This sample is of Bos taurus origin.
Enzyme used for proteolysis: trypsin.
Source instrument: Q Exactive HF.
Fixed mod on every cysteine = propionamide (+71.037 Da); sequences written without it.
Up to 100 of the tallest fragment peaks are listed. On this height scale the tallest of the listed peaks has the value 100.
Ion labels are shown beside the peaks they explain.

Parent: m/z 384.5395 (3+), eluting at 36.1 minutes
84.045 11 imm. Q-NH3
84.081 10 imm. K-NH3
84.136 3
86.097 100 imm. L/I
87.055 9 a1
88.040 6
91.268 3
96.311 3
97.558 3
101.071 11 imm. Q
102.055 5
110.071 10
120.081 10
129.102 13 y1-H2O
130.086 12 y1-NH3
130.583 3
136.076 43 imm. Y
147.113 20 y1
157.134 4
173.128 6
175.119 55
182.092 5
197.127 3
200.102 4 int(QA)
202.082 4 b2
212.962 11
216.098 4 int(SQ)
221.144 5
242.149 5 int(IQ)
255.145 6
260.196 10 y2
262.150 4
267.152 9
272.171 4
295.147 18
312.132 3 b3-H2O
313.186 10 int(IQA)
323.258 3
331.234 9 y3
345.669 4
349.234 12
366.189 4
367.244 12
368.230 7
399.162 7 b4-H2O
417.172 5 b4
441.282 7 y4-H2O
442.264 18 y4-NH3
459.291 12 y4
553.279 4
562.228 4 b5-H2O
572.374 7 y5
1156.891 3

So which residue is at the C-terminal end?
Residue: lysine (K).

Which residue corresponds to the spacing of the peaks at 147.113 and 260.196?
Gap 113.083: leucine or isoleucine (L/I), residue mass 113.084.

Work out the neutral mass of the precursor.
From (m/z − 1.00728) × 3 we get 1150.597 Da.

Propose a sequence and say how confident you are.
NSQSYIQAIK
Estimated probability: 99%

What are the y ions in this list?
y1, y2, y3, y4 and y5.

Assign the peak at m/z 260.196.
m/z 260.196 is y2: the last 2 residues (IK), charge 1+.